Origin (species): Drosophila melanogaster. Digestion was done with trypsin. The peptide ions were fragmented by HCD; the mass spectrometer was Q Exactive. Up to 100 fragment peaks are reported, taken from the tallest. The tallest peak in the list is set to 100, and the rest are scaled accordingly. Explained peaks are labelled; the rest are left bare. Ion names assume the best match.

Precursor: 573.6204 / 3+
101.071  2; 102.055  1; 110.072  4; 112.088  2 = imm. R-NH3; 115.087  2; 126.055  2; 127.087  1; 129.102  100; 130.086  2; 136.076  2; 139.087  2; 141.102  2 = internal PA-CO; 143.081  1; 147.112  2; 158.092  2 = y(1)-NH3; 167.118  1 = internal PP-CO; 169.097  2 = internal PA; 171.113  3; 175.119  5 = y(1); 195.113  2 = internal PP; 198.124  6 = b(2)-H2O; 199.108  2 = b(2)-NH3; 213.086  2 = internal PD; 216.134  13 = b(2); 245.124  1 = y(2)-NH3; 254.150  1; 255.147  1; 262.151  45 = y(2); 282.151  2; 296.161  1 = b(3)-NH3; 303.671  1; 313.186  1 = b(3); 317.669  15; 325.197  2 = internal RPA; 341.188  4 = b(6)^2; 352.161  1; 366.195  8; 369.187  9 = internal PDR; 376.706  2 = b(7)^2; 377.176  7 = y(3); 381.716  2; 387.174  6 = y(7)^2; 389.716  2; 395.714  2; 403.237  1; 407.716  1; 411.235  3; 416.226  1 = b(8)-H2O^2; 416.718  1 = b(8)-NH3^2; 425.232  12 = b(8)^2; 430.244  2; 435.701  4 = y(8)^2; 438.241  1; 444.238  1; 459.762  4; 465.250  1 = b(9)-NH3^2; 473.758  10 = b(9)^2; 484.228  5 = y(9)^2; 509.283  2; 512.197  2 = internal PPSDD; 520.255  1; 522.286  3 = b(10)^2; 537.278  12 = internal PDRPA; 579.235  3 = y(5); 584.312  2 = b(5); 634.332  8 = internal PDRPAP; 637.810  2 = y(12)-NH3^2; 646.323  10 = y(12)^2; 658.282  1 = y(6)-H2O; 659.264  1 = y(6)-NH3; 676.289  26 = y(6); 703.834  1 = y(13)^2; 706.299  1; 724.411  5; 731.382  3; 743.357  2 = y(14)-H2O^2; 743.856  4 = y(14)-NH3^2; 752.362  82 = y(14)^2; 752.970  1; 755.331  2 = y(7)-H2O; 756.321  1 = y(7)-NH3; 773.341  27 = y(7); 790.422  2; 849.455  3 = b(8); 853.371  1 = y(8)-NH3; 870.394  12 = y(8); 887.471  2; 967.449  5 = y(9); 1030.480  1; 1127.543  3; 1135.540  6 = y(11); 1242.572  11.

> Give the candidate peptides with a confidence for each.
1. SKPDRPAPPPPSDDSR - 99%

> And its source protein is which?
Transcription initiation factor IIE subunit beta (TfIIEbeta, O96881), residues 26 to 41.